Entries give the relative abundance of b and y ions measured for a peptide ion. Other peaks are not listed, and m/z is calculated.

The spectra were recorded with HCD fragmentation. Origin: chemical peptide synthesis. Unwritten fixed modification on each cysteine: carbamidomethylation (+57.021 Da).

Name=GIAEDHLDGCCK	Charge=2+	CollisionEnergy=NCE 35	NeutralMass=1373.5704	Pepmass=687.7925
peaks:
• 147.1128 → 629 = y1
• 171.1128 → 999 = b2
• 242.1499 → 499 = b3
• 307.1435 → 610 = y2
• 371.1925 → 127 = b4
• 445.1864 → 371 = y7^2
• 502.6999 → 261 = y8^2
• 524.1956 → 950 = y4
• 567.2211 → 244 = y9^2
• 602.7397 → 971 = y10^2
• 623.2784 → 482 = b6
• 639.2225 → 810 = y5
• 736.3624 → 239 = b7
• 752.3066 → 719 = y6
• 851.3893 → 204 = b8
• 889.3655 → 572 = y7
• 1004.3925 → 429 = y8
• 1133.4351 → 149 = y9
• 1204.4722 → 410 = y10

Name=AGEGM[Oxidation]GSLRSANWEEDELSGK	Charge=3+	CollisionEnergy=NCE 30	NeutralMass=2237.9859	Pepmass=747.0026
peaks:
• 129.0659 → 194 = b2
• 147.1128 → 133 = y1
• 204.1343 → 185 = y2
• 258.1085 → 153 = b3
• 291.1663 → 314 = y3
• 315.1299 → 70 = b4
• 404.2504 → 119 = y4
• 533.2930 → 170 = y5
• 546.7458 → 59 = y9^2
• 574.2617 → 97 = b12^2
• 648.3199 → 217 = y6
• 760.8524 → 112 = y13^2
• 777.3625 → 500 = y7
• 817.3945 → 168 = y14^2
• 860.9105 → 220 = y15^2
• 889.4212 → 999 = y16^2
• 906.4051 → 373 = y8
• 962.9389 → 267 = y17^2
• 991.4496 → 912 = y18^2
• 1033.4731 → 84 = b11
• 1055.9709 → 134 = y19^2
• 1084.4817 → 120 = y20^2
• 1092.4844 → 138 = y9
• 1147.5160 → 81 = b12
• 1206.5273 → 101 = y10

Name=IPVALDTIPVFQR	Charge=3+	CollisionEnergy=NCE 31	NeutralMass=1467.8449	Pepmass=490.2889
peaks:
• 175.1190 → 70 = y1
• 211.1441 → 59 = b2
• 225.6266 → 4 = y3^2
• 303.1775 → 42 = y2
• 310.2125 → 24 = b3
• 323.6872 → 386 = y5^2
• 381.2496 → 118 = b4
• 450.2459 → 397 = y3
• 494.3337 → 39 = b5
• 549.3143 → 241 = y4
• 609.3607 → 62 = b6
• 646.3671 → 999 = y5
• 710.4083 → 5 = b7
• 823.4924 → 7 = b8

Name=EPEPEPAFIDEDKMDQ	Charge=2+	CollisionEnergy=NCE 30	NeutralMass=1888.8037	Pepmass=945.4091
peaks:
• 147.0764 → 109 = y1
• 227.1026 → 999 = b2
• 262.1034 → 89 = y2
• 356.1452 → 127 = b3
• 393.1439 → 33 = y3
• 453.1980 → 87 = b4
• 521.2388 → 110 = y4
• 582.2406 → 31 = b5
• 636.2657 → 99 = y5
• 654.7925 → 242 = y11^2
• 750.3304 → 31 = b7
• 765.3083 → 101 = y6
• 767.8401 → 136 = y13^2
• 832.3615 → 35 = y14^2
• 880.3353 → 218 = y7
• 880.8878 → 41 = y15^2
• 897.3989 → 15 = b8
• 993.4194 → 144 = y8
• 1125.5099 → 12 = b10
• 1140.4878 → 144 = y9
• 1211.5249 → 37 = y10
• 1308.5776 → 398 = y11
• 1437.6202 → 15 = y12
• 1534.6730 → 75 = y13
• 1663.7156 → 19 = y14

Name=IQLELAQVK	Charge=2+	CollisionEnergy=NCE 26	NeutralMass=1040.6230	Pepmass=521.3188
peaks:
• 147.1128 → 20 = y1
• 242.1499 → 611 = b2
• 246.1812 → 25 = y2
• 279.6841 → 1 = y5^2
• 344.2054 → 3 = y6^2
• 355.2340 → 73 = b3
• 374.2398 → 33 = y3
• 400.7475 → 9 = y7^2
• 445.2769 → 86 = y4
• 464.7767 → 90 = y8^2
• 484.2766 → 33 = b4
• 558.3610 → 110 = y5
• 597.3607 → 9 = b5
• 668.3978 → 7 = b6
• 687.4036 → 234 = y6
• 796.4564 → 8 = b7
• 800.4876 → 999 = y7
• 895.5247 → 6 = b8
• 928.5462 → 70 = y8

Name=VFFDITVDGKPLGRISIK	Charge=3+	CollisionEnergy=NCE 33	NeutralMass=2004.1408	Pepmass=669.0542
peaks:
• 147.1128 → 571 = y1
• 247.1441 → 422 = b2
• 260.1969 → 116 = y2
• 534.8480 → 199 = y10^2
• 592.3615 → 160 = y11^2
• 641.8957 → 218 = y12^2
• 692.4196 → 363 = y13^2
• 748.9616 → 255 = y14^2
• 773.4248 → 145 = b14^2
• 806.4750 → 454 = y15^2
• 829.9669 → 194 = b15^2
• 880.0093 → 999 = y16^2
• 883.5724 → 817 = y8
• 953.5435 → 338 = y17^2
• 1068.6888 → 213 = y10

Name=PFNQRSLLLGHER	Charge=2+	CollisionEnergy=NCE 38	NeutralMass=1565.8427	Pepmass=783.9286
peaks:
• 175.1190 → 999 = y1
• 245.1284 → 156 = b2
• 304.1616 → 96 = y2
• 359.1714 → 86 = b3
• 498.2419 → 173 = y4
• 540.8173 → 59 = y9^2
• 611.3260 → 153 = y5
• 632.3515 → 86 = b11^2
• 643.3311 → 87 = b5
• 724.4100 → 145 = y6
• 837.4941 → 66 = y7
• 843.4471 → 106 = b7
• 924.5261 → 368 = y8
• 956.5312 → 137 = b8
• 1069.6152 → 160 = b9
• 1126.6367 → 261 = b10
• 1263.6957 → 82 = b11
• 1392.7383 → 170 = b12